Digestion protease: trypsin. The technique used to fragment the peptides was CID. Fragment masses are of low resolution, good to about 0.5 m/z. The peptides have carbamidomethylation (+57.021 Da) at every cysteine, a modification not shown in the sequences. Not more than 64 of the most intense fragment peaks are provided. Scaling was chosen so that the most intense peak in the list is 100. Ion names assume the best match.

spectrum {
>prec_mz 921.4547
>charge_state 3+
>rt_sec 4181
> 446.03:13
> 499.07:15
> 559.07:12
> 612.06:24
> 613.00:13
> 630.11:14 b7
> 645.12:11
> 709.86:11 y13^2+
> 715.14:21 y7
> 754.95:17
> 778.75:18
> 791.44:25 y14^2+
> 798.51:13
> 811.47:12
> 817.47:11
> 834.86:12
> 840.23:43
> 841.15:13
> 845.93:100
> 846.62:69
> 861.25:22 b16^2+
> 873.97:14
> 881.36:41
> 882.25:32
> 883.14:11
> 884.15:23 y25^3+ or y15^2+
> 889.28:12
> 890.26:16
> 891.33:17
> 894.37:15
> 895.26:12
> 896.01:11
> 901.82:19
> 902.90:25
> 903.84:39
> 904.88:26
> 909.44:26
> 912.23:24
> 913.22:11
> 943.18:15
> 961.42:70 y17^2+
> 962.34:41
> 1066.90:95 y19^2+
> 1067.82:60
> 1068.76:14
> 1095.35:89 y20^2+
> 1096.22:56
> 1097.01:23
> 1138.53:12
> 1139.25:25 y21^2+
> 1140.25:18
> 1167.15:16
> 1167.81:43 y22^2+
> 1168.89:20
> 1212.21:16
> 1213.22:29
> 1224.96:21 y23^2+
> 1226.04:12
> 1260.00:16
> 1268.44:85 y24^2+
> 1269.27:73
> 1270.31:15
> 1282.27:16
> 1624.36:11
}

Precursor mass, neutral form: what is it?
(m/z − 1.00728) × 3 = 2761.342 Da.

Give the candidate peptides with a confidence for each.
1. LISDGSGPNPGWYVNYVEVTTTGAHK: 0.99

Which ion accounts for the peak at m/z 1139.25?
Ion: y21^2+. m/z: 1139.25. Corresponds to the last 21 residues (SGPNPGWYVNYVEVTTTGAHK), charge 2+.

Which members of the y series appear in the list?
y7, y13, y14, y17, y19, y20, y21, y22, y23 and y24.